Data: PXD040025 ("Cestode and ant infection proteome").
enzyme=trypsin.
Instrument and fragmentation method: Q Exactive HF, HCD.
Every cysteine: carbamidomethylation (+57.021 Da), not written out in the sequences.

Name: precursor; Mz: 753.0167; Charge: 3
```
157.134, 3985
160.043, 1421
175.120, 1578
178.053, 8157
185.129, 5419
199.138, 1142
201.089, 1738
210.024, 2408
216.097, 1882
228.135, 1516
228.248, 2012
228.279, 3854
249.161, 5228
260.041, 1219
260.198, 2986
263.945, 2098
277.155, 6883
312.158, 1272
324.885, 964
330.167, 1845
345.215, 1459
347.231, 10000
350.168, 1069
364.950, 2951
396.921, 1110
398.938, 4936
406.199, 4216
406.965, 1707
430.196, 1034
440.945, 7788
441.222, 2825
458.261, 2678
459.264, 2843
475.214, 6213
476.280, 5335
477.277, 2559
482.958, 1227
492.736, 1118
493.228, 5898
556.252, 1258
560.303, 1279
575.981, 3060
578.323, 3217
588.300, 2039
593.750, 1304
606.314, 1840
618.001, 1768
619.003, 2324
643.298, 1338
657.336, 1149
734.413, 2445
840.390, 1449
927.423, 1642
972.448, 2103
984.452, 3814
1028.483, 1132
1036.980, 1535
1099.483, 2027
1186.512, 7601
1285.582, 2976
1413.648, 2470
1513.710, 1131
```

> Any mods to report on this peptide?
Yes, as follows: deamidation on N12.

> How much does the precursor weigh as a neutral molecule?
First m/z − 1.00728, then × 3: 2256.028 Da.

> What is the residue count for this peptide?
Its length is 21 residues.

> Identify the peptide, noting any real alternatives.
IAETDSQVQVSN[+0.9840]GSGNIDHER (confidence 99%)

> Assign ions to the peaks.
175.12  y1
441.22  y3
556.25  y4
840.39  y7
927.42  y8
984.45  y9
492.74  y9++
1099.48  y10
1186.51  y11
593.75  y11++
1285.58  y12
643.30  y12++
1413.65  y13
1036.98  y19++
185.13  b2
972.45  b9
157.13  a2
430.20  DSQV internal

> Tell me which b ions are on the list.
b2 and b9.

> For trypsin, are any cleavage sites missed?
It has none.